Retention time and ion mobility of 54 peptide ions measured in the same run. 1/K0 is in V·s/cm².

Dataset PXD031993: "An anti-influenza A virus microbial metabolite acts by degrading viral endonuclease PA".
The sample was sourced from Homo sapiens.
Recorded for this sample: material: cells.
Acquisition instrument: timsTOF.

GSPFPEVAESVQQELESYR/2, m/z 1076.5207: 81.0 min, 1/K0 1.218
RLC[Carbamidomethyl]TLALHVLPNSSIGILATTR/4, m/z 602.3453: 67.9 min, 1/K0 0.922
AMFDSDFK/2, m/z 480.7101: 39.0 min, 1/K0 0.821
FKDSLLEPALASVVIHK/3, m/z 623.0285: 64.2 min, 1/K0 0.946
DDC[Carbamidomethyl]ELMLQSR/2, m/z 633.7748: 34.5 min, 1/K0 0.928
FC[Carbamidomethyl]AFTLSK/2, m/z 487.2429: 44.2 min, 1/K0 0.836
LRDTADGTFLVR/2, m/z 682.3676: 33.7 min, 1/K0 0.992
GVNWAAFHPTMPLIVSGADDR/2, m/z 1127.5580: 76.9 min, 1/K0 1.307
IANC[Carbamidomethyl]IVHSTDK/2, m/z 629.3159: 12.1 min, 1/K0 0.966
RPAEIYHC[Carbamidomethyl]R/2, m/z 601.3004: 7.5 min, 1/K0 0.926
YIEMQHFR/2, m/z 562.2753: 25.1 min, 1/K0 0.905
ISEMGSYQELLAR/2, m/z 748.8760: 55.1 min, 1/K0 1.035
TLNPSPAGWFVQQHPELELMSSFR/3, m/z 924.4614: 82.6 min, 1/K0 1.027
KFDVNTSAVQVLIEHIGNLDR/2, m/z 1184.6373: 82.7 min, 1/K0 1.325
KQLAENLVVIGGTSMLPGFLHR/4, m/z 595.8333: 75.6 min, 1/K0 0.872
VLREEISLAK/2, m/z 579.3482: 26.9 min, 1/K0 0.957
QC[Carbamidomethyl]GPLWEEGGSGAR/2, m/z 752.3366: 33.3 min, 1/K0 0.994
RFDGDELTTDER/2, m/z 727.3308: 20.5 min, 1/K0 0.994
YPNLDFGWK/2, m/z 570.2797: 63.9 min, 1/K0 0.892
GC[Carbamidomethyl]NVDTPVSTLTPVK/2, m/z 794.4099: 42.5 min, 1/K0 1.058
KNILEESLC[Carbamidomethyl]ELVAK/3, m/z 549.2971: 72.5 min, 1/K0 0.807
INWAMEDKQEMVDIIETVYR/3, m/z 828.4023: 84.1 min, 1/K0 0.964
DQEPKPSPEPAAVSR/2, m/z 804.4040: 14.2 min, 1/K0 1.051
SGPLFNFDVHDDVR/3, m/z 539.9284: 57.0 min, 1/K0 0.857
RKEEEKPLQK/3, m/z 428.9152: 5.7 min, 1/K0 0.786
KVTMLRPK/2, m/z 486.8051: 8.3 min, 1/K0 0.860
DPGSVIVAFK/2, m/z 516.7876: 52.4 min, 1/K0 0.825
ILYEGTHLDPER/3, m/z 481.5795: 30.8 min, 1/K0 0.827
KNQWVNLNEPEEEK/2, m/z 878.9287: 30.6 min, 1/K0 1.099
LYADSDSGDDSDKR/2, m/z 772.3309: 7.9 min, 1/K0 1.048
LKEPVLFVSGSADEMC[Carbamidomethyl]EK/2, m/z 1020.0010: 50.7 min, 1/K0 1.201
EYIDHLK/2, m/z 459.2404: 16.7 min, 1/K0 0.824
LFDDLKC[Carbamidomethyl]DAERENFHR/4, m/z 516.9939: 36.1 min, 1/K0 0.792
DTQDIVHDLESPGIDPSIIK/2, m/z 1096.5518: 72.1 min, 1/K0 1.246
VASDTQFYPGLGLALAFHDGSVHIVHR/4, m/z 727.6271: 73.5 min, 1/K0 0.981
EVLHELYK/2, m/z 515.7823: 23.6 min, 1/K0 0.856
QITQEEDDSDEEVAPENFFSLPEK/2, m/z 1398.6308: 72.0 min, 1/K0 1.351
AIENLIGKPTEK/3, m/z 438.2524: 28.7 min, 1/K0 0.789
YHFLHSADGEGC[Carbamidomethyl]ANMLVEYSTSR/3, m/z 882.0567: 48.4 min, 1/K0 1.005
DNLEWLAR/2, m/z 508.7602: 51.2 min, 1/K0 0.852
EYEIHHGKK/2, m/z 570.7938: 6.4 min, 1/K0 0.892
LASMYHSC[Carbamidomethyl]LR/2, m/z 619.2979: 20.3 min, 1/K0 0.955
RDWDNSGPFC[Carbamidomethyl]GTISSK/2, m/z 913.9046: 37.3 min, 1/K0 1.107
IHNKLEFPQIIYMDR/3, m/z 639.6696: 59.0 min, 1/K0 0.852
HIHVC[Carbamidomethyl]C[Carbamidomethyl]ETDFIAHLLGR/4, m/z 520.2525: 64.5 min, 1/K0 0.828
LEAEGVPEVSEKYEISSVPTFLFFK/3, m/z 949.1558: 84.0 min, 1/K0 1.024
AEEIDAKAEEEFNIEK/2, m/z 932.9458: 39.8 min, 1/K0 1.164
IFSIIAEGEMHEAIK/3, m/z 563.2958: 58.1 min, 1/K0 0.894
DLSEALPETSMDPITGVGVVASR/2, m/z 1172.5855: 77.3 min, 1/K0 1.264
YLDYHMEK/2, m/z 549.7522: 21.5 min, 1/K0 0.898
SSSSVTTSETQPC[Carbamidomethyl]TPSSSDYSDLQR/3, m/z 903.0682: 30.7 min, 1/K0 0.979
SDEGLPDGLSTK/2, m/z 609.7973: 31.4 min, 1/K0 0.915
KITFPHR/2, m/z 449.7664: 12.9 min, 1/K0 0.810
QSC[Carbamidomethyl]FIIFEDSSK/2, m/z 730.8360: 58.9 min, 1/K0 1.013